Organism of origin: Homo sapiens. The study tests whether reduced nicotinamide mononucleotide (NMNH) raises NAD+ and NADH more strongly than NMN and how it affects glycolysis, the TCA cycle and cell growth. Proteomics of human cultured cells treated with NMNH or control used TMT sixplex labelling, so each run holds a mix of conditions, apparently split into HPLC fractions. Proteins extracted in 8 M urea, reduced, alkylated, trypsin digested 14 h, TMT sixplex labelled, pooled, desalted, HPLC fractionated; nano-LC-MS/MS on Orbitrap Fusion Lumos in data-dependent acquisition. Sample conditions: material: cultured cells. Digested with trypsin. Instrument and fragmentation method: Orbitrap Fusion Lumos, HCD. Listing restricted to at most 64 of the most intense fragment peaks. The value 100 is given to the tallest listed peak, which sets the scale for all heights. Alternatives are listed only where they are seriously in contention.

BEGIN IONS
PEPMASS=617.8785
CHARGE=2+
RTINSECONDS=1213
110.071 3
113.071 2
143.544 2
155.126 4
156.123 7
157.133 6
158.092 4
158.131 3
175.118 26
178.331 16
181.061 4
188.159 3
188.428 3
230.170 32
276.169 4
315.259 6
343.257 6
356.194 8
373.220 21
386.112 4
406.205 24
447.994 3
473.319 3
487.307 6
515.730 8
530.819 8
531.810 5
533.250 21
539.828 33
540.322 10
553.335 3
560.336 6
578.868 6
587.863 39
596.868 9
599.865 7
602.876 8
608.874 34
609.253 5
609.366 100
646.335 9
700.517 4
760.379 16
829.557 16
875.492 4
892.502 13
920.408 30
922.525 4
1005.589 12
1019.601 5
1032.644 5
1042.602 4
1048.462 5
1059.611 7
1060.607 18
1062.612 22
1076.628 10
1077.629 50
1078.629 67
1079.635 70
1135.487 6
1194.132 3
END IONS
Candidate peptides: {"(+229.16)-IK(+229.16)EGSSR": "moderate", "(+229.16)-LK(+229.16)EGSSR": "very weak"}
The sequence fits with Ile and with Leu.
Peak labels for the first candidate: {"158.092": "y1-NH3", "175.118": "y1", "230.170": "cleaved tag", "315.259": "a1", "343.257": "b1", "406.205": "y4", "487.307": "b5(2+)", "530.819": "b6(2+)", "608.874": "precursor-H2O(2+)", "609.366": "precursor-NH3(2+)", "700.517": "b2", "829.557": "b3", "875.492": "y6-NH3", "892.502": "y6"}